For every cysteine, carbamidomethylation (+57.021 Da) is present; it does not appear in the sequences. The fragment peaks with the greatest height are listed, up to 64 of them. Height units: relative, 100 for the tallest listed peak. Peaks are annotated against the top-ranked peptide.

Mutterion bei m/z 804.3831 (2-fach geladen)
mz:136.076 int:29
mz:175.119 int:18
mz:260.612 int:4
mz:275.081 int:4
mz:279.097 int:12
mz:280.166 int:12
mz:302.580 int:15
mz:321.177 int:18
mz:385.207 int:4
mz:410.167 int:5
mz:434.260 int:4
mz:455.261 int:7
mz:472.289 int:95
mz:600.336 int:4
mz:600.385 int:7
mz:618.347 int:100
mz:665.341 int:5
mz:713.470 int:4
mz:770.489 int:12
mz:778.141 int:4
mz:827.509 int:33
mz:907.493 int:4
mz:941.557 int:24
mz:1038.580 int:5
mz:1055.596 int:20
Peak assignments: 175.119 = y1, 472.289 = y4, 600.385 = y5, 713.470 = y6, 770.489 = y7, 827.509 = y8, 941.557 = y9, 1055.596 = y10, 665.341 = y12^2+, 279.097 = b2, 455.261 = y4-17, 1038.580 = y10-17, 275.081 = internal NC, 136.076 = immonium Y
Call: YDNCNNGGLKPTVR - 0.99
Mods: only the fixed ones; Chemical formula: C66H106N22O23S; Calculated monoisotopic mass: 1606.7522 Da; Precursor error: -0.3 ppm; Backbone bonds with an ion: 9 of 13; Source protein: Alpha-galactosidase (KK1_005616, A0A151U120); Location: 173-186; Residues the ladder does not order: Y1-D2, N3-C4, P11-V13

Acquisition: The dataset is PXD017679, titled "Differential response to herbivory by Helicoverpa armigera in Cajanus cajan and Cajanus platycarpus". The sample analysed here came from Cajanus cajan. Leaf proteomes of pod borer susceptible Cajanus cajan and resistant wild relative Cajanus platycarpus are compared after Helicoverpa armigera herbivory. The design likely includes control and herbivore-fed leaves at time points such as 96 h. Conditions of this sample: material: leaf. Protease for the digest: trypsin. Source instrument: Q Exactive HF.